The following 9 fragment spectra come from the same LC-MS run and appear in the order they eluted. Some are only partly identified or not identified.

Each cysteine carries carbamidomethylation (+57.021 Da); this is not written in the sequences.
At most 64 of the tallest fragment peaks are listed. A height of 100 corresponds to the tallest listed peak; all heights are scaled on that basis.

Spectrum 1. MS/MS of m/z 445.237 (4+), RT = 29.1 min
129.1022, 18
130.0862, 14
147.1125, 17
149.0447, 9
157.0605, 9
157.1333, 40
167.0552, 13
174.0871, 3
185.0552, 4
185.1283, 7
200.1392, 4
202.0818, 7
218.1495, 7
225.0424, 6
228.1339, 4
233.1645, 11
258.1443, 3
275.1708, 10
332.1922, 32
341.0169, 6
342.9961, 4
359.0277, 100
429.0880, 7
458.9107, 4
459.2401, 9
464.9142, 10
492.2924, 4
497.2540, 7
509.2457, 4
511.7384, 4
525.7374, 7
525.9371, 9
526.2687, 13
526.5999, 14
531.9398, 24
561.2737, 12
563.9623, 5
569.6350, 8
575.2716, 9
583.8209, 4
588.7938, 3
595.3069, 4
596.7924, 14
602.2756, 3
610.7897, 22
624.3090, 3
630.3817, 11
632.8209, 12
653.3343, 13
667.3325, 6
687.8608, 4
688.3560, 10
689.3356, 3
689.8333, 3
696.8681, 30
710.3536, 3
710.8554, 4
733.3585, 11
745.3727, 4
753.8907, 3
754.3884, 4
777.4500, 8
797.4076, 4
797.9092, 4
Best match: ALSNPERPFVAILGGAK with a calcium ion in place of two protons (+37.947 Da); the site is not settled
Posterior probability: 90%
Fragment matches: y(1)-H2O 129.1022; y(1)-NH3 130.0862; y(1) 147.1125; a(2) 157.1333; int(SN-CO) 174.0871; b(2) 185.1283; y(2)-H2O 200.1392; int(SN) 202.0818; y(2) 218.1495; int(LGG) 228.1339; y(3)-NH3 258.1443; y(3) 275.1708; y(4) 332.1922; y(13)³⁺ 464.9142; b(9)²⁺ 525.7374; y(15)³⁺ 531.9398; y(16)³⁺ 569.6350; b(10)²⁺ 575.2716; b(11)-NH3²⁺ 602.2756; b(11)²⁺ 610.7897; b(12)²⁺ 667.3325; y(13)-H2O²⁺ 687.8608; y(13)-NH3²⁺ 688.3560; y(13)²⁺ 696.8681; y(14)-NH3²⁺ 745.3727; y(14)²⁺ 753.8907; y(14)²⁺ iso1 754.3884; y(15)²⁺ 797.4076; y(15)²⁺ iso1 797.9092

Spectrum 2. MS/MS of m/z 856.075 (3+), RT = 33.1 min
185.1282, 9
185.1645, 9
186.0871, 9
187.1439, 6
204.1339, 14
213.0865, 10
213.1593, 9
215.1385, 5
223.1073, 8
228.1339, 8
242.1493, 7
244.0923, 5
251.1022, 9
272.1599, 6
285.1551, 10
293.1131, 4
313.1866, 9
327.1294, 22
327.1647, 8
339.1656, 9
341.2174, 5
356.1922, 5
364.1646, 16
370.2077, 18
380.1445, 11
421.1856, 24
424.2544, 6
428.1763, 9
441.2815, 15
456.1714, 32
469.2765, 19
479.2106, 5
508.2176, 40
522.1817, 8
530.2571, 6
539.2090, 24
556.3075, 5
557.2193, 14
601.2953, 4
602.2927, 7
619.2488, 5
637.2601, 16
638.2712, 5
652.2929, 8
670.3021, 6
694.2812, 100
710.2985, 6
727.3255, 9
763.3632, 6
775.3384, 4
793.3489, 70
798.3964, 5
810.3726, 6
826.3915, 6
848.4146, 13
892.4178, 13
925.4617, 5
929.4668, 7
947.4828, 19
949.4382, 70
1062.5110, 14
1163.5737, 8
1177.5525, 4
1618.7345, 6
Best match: ALQGVSYEVPDNETLGVVGESGCGK selected as M+1
Posterior probability: 80%
Also possible: ALQGVSYEVPDN(deam)ETLGVVGESGCGK (confidence 15%)
Fragment matches, taking the likeliest candidate: b(2) 185.1282; int(QG) 186.0871; int(TL-CO) 187.1439; y(2) 204.1339; int(PD) 213.0865; int(TL) 215.1385; int(SY-CO) 223.1073; int(LQ) 242.1493; int(NE) 244.0923; int(SY) 251.1022; int(TLG) 272.1599; int(QGV) 285.1551; int(YE) 293.1131; b(3) 313.1866; int(PDN) 327.1294; y(3) 364.1646; b(4) 370.2077; int(SYE) 380.1445; y(4) 421.1856; a(5) 441.2815; int(PDNE) 456.1714; b(5) 469.2765; int(VSYE) 479.2106; y(5) 508.2176; b(6) 556.3075; int(PDNET) 557.2193; y(6)-H2O 619.2488; y(6) 637.2601; int(PDNETL) 670.3021; y(7) 694.2812; y(8)-H2O 775.3384; y(8) 793.3489; b(8) 848.4146; y(9) 892.4178; b(9)-H2O 929.4668; b(9) 947.4828; y(10) 949.4382; y(12) 1163.5737; y(16) 1618.7345

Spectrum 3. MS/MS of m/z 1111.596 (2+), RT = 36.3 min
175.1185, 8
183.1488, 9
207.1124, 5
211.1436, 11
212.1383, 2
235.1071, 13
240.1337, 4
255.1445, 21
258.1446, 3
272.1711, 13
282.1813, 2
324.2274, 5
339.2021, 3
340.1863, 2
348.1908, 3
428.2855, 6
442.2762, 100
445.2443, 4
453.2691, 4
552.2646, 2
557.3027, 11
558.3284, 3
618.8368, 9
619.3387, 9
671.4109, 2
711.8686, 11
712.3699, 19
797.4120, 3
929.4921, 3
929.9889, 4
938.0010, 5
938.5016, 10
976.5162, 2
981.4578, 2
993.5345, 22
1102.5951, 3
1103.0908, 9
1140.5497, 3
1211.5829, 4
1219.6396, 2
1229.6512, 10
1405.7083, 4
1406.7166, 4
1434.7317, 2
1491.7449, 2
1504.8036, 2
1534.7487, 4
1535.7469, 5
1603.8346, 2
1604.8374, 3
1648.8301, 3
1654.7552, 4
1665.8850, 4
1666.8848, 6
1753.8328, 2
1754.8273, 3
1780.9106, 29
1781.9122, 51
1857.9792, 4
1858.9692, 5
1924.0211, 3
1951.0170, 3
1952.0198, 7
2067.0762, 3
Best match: YALPLIQ(deam)GESRPPIEDGLPR
Posterior probability: 99%
Fragment matches: y(1) 175.1185; int(LP-CO) 183.1488; a(2) 207.1124; int(LP) 211.1436; b(2) 235.1071; y(2)-NH3 255.1445; y(2) 272.1711; int(ALP) 282.1813; int(LPL) 324.2274; int(PIE) 340.1863; b(3) 348.1908; y(4) 442.2762; b(4) 445.2443; int(PLIQ(deam)) 453.2691; int(PPIED) 552.2646; y(5) 557.3027; b(5) 558.3284; y(11)²⁺ 618.8368; y(11)²⁺ iso1 619.3387; b(6) 671.4109; y(13)²⁺ 711.8686; y(13)²⁺ iso1 712.3699; y(17)-NH3²⁺ 929.4921; y(17)-NH3²⁺ iso1 929.9889; y(17)²⁺ 938.0010; y(17)²⁺ iso1 938.5016; y(9)-NH3 976.5162; y(9) 993.5345; prec-H2O²⁺ 1102.5951; y(11)-NH3 1219.6396; b(11) 1229.6512; y(13)-NH3 1405.7083; b(13)-NH3 1406.7166; y(14)-NH3 1534.7487; y(14)-NH3 iso1 1535.7469; b(15) 1665.8850; b(15) iso1 1666.8848; b(16) 1780.9106; b(16) iso1 1781.9122; y(17)-NH3 1857.9792; y(17)-NH3 iso1 1858.9692; b(18) 1951.0170

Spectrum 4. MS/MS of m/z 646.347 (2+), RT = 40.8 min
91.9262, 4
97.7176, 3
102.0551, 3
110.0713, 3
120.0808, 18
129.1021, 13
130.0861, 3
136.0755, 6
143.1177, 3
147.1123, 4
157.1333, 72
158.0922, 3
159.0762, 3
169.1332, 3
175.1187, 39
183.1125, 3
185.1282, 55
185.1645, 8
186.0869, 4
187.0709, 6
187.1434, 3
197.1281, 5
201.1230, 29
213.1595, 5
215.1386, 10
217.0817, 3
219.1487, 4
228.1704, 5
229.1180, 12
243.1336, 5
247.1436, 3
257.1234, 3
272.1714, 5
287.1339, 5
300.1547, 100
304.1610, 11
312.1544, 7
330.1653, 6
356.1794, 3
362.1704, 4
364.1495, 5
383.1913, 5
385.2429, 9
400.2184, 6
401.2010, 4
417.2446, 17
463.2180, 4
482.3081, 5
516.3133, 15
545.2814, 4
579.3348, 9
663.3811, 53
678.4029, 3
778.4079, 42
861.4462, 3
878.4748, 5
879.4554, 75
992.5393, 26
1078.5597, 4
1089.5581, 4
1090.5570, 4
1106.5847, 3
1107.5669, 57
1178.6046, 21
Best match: LADLTN(deam)FVIER
Posterior probability: 99%
Fragment matches: imm E 102.0551; imm F 120.0808; a(2) 157.1333; y(1)-NH3 158.0922; int(AD-CO) 159.0762; y(1) 175.1187; b(2) 185.1282; int(VI-CO) 185.1645; int(AD) 187.0709; int(LT-CO) 187.1434; int(LT-H2O) 197.1281; int(DL-CO) 201.1230; int(VI) 213.1595; int(LT) 215.1386; int(TN(deam)) 217.0817; int(FV-CO) 219.1487; int(DL) 229.1180; int(IE) 243.1336; int(FV) 247.1436; y(2)-NH3 287.1339; b(3) 300.1547; y(2) 304.1610; int(DLT-H2O) 312.1544; int(DLT) 330.1653; int(N(deam)FV) 362.1704; int(TN(deam)F) 364.1495; y(3)-NH3 400.2184; int(ADLT) 401.2010; y(3) 417.2446; int(TN(deam)FV) 463.2180; y(4) 516.3133; y(9)-H2O²⁺ 545.2814; y(5) 663.3811; y(6) 778.4079; y(7)-H2O 861.4462; y(7) 879.4554; y(8) 992.5393; y(9)-H2O 1089.5581; y(9)-H2O iso1 1090.5570; y(9) 1107.5669; y(10) 1178.6046

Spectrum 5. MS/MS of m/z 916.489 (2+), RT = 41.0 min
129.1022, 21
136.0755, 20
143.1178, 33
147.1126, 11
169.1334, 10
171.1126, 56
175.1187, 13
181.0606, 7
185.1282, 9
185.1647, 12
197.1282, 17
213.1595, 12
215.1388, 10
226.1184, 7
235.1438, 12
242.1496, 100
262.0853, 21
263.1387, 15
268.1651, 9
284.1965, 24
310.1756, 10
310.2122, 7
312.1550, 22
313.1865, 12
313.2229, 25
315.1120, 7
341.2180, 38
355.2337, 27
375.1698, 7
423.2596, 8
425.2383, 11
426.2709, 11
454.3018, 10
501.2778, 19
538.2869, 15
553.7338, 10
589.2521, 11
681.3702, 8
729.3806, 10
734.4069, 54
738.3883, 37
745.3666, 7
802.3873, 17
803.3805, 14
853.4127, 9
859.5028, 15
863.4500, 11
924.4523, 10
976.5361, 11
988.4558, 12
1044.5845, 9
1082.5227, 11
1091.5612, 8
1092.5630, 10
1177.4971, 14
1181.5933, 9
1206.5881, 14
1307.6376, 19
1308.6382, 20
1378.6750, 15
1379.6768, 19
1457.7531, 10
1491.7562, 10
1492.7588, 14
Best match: AVAVLATN(deam)DIEPVDLYK
Posterior probability: 99%
Fragment matches: y(1)-H2O 129.1022; imm Y 136.0755; a(2) 143.1178; y(1) 147.1126; int(PV-CO) 169.1334; b(2) 171.1126; int(LA) 185.1282; int(VL-CO) 185.1647; int(PV) 197.1282; int(VL) 213.1595; b(3) 242.1496; int(AVL) 284.1965; y(2) 310.1756; int(PVD) 312.1550; a(4) 313.2229; b(4) 341.2180; int(AVLA) 355.2337; y(3) 423.2596; int(PVDL) 425.2383; b(5) 454.3018; y(4) 538.2869; y(6) 734.4069; y(7) 863.4500; y(8) 976.5361; y(9) 1091.5612; y(9) iso1 1092.5630; y(10) 1206.5881; y(11) 1307.6376; y(11) iso1 1308.6382; y(12) 1378.6750; y(12) iso1 1379.6768; y(13) 1491.7562; y(13) iso1 1492.7588

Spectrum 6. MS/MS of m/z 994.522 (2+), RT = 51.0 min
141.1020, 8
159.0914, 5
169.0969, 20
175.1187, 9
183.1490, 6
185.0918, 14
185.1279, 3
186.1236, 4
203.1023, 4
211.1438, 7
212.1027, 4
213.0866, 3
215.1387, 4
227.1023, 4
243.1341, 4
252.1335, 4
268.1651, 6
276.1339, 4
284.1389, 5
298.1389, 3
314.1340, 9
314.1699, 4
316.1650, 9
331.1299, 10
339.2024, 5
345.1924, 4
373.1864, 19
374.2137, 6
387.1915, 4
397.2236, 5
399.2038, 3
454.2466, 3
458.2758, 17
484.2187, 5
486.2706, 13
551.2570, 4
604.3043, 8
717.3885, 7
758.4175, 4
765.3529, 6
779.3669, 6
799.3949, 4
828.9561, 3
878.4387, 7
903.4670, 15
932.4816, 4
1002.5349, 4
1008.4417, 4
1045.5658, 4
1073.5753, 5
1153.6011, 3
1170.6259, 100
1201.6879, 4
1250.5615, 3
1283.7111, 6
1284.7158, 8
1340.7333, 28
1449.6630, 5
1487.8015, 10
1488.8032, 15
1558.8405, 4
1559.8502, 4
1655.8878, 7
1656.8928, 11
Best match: TTEPAFGLPAVWITEAQR selected as M+1
Posterior probability: 99%
Fragment matches: int(PA-CO) 141.1020; imm W 159.0914; int(PA) 169.0969; y(1) 175.1187; int(LP-CO) 183.1490; b(2)-H2O 185.0918; b(2) 203.1023; int(LP) 211.1438; int(IT) 215.1387; int(EP) 227.1023; int(GLP) 268.1651; int(AFG) 276.1339; int(EPA) 298.1389; b(3)-H2O 314.1340; int(PAF) 316.1650; int(GLPA) 339.2024; int(PAFG) 373.1864; y(3) 374.2137; int(PAVW) 454.2466; int(PAFGL) 486.2706; y(5) 604.3043; y(6) 717.3885; b(8)-H2O 799.3949; y(7) 903.4670; y(8) 1002.5349; y(9) 1073.5753; y(10)-NH3 1153.6011; y(10) 1170.6259; y(11) 1283.7111; y(11) iso1 1284.7158; y(12) 1340.7333; y(13) 1487.8015; y(13) iso1 1488.8032; y(14) 1558.8405; y(14) iso1 1559.8502; y(15) 1655.8878; y(15) iso1 1656.8928

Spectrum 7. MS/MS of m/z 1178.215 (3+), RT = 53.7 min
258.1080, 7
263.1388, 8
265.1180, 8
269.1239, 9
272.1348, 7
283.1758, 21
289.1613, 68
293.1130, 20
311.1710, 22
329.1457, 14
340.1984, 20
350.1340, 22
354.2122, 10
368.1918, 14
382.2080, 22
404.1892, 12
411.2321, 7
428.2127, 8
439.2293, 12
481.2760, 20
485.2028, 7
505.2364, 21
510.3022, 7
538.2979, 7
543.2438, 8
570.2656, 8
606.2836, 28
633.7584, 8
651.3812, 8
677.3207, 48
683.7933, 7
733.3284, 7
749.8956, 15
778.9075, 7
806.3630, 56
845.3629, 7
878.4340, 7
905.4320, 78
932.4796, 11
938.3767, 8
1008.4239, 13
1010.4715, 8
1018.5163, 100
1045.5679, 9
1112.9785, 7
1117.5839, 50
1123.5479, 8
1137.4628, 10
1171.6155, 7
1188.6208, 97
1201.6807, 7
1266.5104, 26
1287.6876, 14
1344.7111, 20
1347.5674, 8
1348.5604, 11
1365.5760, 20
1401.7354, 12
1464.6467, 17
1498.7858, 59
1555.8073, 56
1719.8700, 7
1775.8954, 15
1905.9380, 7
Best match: AAGEVDSTNYEEVVYEGYGPGGVAVIVEATTDNR selected as M+1
Posterior probability: 99%
Fragment matches: int(AGE) 258.1080; int(VY) 263.1388; int(YE-CO) 265.1180; int(GPGG) 269.1239; y(2)-NH3 272.1348; y(2) 289.1613; int(YE) 293.1130; int(PGGV) 311.1710; b(4) 329.1457; int(YEG) 350.1340; int(PGGVA) 382.2080; y(3) 404.1892; b(5) 428.2127; int(PGGVAV) 481.2760; y(4) 505.2364; b(6) 543.2438; y(5) 606.2836; y(6) 677.3207; y(15)²⁺ 749.8956; y(7) 806.3630; b(9) 845.3629; y(8) 905.4320; b(10) 1008.4239; y(9) 1018.5163; y(10) 1117.5839; b(11) 1137.4628; y(11) 1188.6208; b(12) 1266.5104; y(12) 1287.6876; y(13) 1344.7111; b(13)-H2O 1347.5674; b(13)-NH3 1348.5604; b(13) 1365.5760; y(14) 1401.7354; b(14) 1464.6467; y(15) 1498.7858; y(16) 1555.8073; y(18) 1775.8954

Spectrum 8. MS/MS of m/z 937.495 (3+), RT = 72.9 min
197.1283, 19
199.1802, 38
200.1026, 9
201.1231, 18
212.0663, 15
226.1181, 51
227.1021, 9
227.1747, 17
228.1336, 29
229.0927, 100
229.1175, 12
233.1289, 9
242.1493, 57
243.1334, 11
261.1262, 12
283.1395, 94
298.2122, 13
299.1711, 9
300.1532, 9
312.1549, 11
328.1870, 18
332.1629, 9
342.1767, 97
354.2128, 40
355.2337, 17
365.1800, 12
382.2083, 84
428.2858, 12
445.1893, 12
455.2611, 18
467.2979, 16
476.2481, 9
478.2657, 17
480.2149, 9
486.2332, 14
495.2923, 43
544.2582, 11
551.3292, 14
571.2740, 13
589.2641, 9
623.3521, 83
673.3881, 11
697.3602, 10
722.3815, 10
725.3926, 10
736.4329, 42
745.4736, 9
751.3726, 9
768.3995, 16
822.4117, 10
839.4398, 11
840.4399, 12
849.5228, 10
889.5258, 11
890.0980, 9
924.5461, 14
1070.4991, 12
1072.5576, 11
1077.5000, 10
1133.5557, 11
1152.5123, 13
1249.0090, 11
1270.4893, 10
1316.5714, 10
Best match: NNILNQAATAM(ox)LAQANMVPQGVLQLLG selected as M+1
Posterior probability: 50%
Also possible: NNILNQAATAMLAQANM(ox)VPQGVLQLLG selected as M+1 (confidence 35%); NNILNQAATAM(ox)LAQAN(deam)MVPQGVLQLLG (confidence 5%)
Fragment matches, taking the likeliest candidate: b(2)-NH3 212.0663; b(2) 229.0927; int(PQG) 283.1395; int(AM(ox)L) 332.1629; b(3) 342.1767; int(LQL) 355.2337; int(VPQG) 382.2083; int(QANM) 445.1893; b(4) 455.2611; int(PQGVL) 495.2923; int(PQGVLQ) 623.3521; b(6) 697.3602; b(7)-NH3 751.3726; b(7) 768.3995; b(8)-NH3 822.4117; b(8) 839.4398; b(8) iso1 840.4399; y(9) 924.5461

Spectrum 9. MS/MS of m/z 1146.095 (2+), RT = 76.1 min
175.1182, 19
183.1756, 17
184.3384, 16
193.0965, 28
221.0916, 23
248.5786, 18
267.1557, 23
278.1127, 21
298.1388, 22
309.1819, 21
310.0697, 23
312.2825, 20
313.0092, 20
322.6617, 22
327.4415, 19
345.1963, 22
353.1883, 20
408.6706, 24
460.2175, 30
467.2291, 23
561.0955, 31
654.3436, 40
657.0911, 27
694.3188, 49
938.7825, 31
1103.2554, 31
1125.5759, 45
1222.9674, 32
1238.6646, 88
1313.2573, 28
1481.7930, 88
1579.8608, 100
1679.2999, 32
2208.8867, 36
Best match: GYGYATVVEILSAALQ(deam)SGSYLK
Posterior probability: 85%
Fragment matches: a(2) 193.0965; b(2) 221.0916; b(3) 278.1127; y(6) 654.3436; b(7)-H2O 694.3188; y(11) 1125.5759; y(12) 1238.6646; y(15) 1579.8608

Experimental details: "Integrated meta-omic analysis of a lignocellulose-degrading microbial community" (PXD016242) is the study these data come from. Sample conditions: organism: SEM1b microbial consortium (Ruminiclostridium thermocellum, Coprothermobacter proteolyticus, Methanothermobacter thermautotrophicus and others); material: cells from culture; medium: spruce cellulose medium; time: 13 h. Proteolysis was carried out with trypsin. Instrument: Q Exactive, HCD.